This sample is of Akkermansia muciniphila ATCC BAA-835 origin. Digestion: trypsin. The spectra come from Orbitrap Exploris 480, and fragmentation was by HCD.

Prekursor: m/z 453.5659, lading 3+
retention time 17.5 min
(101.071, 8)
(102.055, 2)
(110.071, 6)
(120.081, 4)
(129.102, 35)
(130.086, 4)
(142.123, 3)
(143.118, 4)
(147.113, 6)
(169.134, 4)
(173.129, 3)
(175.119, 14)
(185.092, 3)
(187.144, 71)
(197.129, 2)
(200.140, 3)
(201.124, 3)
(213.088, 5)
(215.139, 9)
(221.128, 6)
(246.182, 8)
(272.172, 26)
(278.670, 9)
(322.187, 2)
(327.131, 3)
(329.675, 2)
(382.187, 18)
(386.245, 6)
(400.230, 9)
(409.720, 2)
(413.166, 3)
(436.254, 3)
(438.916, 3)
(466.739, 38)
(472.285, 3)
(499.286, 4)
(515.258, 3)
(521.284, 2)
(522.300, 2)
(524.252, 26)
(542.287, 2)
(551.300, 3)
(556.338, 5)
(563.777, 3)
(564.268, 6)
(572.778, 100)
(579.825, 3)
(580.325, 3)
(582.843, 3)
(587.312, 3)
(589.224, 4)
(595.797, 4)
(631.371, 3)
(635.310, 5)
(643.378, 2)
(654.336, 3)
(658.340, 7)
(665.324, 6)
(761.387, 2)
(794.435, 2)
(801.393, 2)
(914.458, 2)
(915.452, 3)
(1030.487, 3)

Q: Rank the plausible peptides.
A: TIPDNFDRPGAR - confident, 99%

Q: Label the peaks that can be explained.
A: [(120.081, "F immonium"), (175.119, "y1"), (185.092, "PD-CO internal"), (187.144, "a2"), (197.129, "b2-H2O"), (213.088, "PD internal"), (215.139, "b2"), (278.670, "y5++"), (327.131, "PDN internal"), (382.187, "y10+++"), (400.230, "y4"), (409.720, "y7++"), (466.739, "y8++"), (524.252, "y9++"), (563.777, "y10-H2O++"), (564.268, "y10-NH3++"), (572.778, "y10++"), (589.224, "PDNFD internal"), (654.336, "y6-NH3"), (801.393, "y7-NH3"), (914.458, "y8-H2O"), (915.452, "y8-NH3")]